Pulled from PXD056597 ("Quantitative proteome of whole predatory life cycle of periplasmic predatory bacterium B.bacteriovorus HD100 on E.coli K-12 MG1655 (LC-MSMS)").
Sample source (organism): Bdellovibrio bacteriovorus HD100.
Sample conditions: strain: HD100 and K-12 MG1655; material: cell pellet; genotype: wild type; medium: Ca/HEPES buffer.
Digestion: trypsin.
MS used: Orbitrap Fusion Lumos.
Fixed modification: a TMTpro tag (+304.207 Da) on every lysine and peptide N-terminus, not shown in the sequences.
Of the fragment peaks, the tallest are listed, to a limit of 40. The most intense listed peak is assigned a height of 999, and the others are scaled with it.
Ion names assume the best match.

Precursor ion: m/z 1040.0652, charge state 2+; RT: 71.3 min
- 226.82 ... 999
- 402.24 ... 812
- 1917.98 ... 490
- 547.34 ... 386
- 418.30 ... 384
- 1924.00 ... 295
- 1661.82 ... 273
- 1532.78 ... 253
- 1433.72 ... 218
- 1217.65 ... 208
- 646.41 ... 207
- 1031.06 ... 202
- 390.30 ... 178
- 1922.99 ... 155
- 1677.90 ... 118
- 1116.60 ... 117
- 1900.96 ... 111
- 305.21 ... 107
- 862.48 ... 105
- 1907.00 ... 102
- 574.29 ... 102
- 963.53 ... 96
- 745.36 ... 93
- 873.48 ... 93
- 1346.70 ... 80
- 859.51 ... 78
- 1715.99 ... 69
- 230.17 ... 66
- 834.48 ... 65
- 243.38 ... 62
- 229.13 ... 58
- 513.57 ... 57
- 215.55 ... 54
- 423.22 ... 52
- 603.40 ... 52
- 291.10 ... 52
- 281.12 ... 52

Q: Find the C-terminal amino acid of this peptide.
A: Arginine, symbol R.

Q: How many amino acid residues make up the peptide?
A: It contains 18 residues.

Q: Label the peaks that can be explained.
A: 402.24 y(4) | 547.34 b(2) | 418.30 b(1) | 1661.82 y(17) | 1532.78 y(16) | 1433.72 y(15) | 1217.65 y(13) | 646.41 b(3) | 1031.06 precursor-H2O++ | 390.30 a(1) | 1677.90 b(14) | 1116.60 y(12) | 305.21 intact tag | 862.48 b(5) | 574.29 y(6) | 963.53 b(6) | 873.48 y(9) | 1346.70 y(14) | 834.48 a(5) | 229.13 y(2)-NH3

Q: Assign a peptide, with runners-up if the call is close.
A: IEVSETGSVLSVGDGVAR
Confidence: secure, 99%

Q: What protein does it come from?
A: ATP synthase subunit alpha (atpA, Q6MGM5), residues 25 to 42.

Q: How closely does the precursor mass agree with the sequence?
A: Computed m/z 1040.0663, giving -1.0 ppm error.

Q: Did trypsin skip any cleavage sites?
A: None present.